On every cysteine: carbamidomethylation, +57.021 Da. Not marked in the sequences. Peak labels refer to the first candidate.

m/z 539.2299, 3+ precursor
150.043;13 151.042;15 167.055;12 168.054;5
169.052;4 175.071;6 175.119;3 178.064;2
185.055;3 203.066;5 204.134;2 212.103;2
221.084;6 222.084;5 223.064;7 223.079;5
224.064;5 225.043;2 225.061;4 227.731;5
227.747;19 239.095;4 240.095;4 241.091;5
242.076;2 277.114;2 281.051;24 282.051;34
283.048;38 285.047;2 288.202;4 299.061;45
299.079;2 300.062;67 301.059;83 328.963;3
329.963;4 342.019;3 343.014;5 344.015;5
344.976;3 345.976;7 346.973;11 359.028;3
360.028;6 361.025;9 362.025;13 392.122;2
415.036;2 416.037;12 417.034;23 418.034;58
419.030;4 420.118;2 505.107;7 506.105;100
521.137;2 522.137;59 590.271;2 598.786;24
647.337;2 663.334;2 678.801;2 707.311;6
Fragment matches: 175.119 (y1) | 288.202 (y2) | 647.337 (y5) | 598.786 (y10(2+)) | 678.801 (y11(2+)) | 707.311 (y12(2+)) | 203.066 (b2) | 420.118 (b4) | 590.271 (y10-NH3(2+)) | 185.055 (b2-H2O) | 242.076 (b3-H2O) | 175.071 (a2) | 392.122 (a4)
Candidate: DSGCPNSNHTEELR
Confidence in the match: 0.90
PTMs: only the fixed ones
Calculated mass: 1614.6692 Da
Bonds covered: 6 of 13
Order not fixed by the main ion series: D1-S2, P5-H9, T10-E12

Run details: Digestion enzyme: trypsin. The spectra were recorded with HCD fragmentation.